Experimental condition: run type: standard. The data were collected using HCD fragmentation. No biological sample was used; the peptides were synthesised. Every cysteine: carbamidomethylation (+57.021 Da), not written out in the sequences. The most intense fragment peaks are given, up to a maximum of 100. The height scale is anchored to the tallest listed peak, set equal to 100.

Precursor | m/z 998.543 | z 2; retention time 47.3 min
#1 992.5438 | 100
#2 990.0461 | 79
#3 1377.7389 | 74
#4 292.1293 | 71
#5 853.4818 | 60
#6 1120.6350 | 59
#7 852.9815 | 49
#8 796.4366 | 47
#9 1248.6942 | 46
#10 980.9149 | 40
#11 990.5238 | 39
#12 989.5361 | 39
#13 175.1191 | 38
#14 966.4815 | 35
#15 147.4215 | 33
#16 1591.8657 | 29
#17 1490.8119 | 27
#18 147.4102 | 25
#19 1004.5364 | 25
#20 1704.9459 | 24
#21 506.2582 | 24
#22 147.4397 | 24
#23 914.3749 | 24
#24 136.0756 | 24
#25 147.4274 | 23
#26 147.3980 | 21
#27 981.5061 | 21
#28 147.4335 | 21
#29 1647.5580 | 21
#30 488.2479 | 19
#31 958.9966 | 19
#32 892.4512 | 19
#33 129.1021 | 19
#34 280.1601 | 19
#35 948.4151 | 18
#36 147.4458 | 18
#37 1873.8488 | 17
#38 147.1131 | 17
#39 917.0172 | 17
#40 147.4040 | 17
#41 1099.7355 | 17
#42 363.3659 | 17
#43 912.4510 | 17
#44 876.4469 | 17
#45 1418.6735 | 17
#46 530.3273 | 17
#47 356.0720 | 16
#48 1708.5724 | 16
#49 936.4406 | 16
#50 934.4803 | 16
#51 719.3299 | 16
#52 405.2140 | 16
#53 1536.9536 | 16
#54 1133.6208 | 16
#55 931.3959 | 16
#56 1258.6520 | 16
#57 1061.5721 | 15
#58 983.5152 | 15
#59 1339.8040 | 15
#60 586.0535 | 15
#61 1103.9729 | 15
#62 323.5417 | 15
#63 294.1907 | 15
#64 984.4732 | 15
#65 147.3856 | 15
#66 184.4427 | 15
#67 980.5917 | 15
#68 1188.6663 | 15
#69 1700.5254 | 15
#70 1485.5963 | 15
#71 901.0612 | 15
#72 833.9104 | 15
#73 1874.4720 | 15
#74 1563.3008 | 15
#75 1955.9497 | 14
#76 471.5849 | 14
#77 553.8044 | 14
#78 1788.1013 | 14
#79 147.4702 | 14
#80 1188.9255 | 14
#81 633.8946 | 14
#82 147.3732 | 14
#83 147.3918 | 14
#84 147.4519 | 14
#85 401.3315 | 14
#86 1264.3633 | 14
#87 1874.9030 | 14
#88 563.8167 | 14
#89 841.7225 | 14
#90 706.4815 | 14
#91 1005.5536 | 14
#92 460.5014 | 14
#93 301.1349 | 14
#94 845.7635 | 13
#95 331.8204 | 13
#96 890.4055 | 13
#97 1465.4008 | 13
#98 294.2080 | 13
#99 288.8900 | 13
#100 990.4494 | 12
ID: YQLTLEQKGYLEELLR
Conf.: 0.99
PTMs: none
Intensity explained: 41%
Backbone bonds with an ion: 11 of 15
Neutral mass: 1995.071 Da
Ion assignments:
136.0756 → imm. Y
175.1191 → y_1
292.1293 → b_2
405.2140 → b_3
488.2479 → b_4-H2O
506.2582 → b_4
530.3273 → y_4
796.4366 → y_13^2
852.9815 → y_14^2
853.4818 → y_14^2 iso1
876.4469 → b_7
917.0172 → y_15^2
989.5361 → prec-H2O^2
990.0461 → prec-H2O^2 iso1
992.5438 → y_8
1004.5364 → b_8
1061.5721 → b_9
1120.6350 → y_9
1248.6942 → y_10
1377.7389 → y_11
1490.8119 → y_12
1591.8657 → y_13
1704.9459 → y_14